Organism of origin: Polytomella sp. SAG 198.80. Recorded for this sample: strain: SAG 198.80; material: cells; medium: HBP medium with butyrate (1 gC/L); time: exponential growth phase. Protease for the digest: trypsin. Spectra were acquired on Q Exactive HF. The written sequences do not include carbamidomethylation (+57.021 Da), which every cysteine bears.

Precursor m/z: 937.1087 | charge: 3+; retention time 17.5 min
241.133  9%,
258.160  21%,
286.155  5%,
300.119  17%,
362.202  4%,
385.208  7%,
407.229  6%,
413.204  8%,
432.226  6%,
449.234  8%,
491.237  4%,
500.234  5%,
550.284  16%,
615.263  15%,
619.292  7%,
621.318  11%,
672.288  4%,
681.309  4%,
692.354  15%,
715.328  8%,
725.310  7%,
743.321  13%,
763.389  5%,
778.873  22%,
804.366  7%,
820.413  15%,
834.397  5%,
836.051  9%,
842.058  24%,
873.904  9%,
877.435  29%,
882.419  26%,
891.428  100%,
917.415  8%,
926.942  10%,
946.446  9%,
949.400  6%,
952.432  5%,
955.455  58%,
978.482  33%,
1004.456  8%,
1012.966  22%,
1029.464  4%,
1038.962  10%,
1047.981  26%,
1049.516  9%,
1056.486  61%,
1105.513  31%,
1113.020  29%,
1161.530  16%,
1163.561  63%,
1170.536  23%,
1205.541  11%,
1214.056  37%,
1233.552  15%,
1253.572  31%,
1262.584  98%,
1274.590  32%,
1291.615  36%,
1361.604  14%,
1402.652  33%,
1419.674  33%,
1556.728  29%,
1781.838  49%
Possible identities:
  WVPSDLSN[+0.9840]GAPQHQQGGATGGAAATSNTK, 99%
Precursor mass error: -0.7 ppm
Intensity explained: 86%
Backbone bonds with an ion: 23 of 28
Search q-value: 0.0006
Source protein: methylmalonate-semialdehyde dehydrogenase (CoA acylating) (PPAR00522_LOCUS416, A0A7S0UIT6)
Protein positions: 529-557
Neutral mass: 2808.304 Da
Peak labels: 891.428 = y19(2+), 1262.584 = y27(2+), 1163.561 = y14, 1056.486 = y23(2+), 955.455 = y21(2+), 1781.838 = y19, 1214.056 = y26(2+), 1291.615 = y15, 1419.674 = y16, 1402.652 = y16-NH3, 978.482 = y11, 1274.590 = y15-NH3, 1253.572 = b12, 1113.020 = y24(2+), 1556.728 = y17, 877.435 = y10, 1047.981 = y23-NH3(2+), 882.419 = y19-H2O(2+), 842.058 = y27(3+), 1170.536 = y25(2+), 1012.966 = y22(2+), 778.873 = y17(2+), 258.160 = a2, 300.119 = internal PSD, 1161.530 = y25-H2O(2+), 550.284 = y5, 692.354 = y7, 820.413 = y9, 615.263 = internal PSDLSN[+0.9840], 621.318 = y6, 1205.541 = y26-NH3(2+), 926.942 = y20(2+), 1049.516 = y12, 946.446 = y21-H2O(2+), 449.234 = y4, 1004.456 = y22-NH3(2+), 413.204 = internal PSDL, 619.292 = internal PQHQQ, 834.397 = y18-NH3(2+), 763.389 = y8, 286.155 = b2, 500.234 = internal PSDLS, 491.237 = internal PQHQ, 362.202 = y3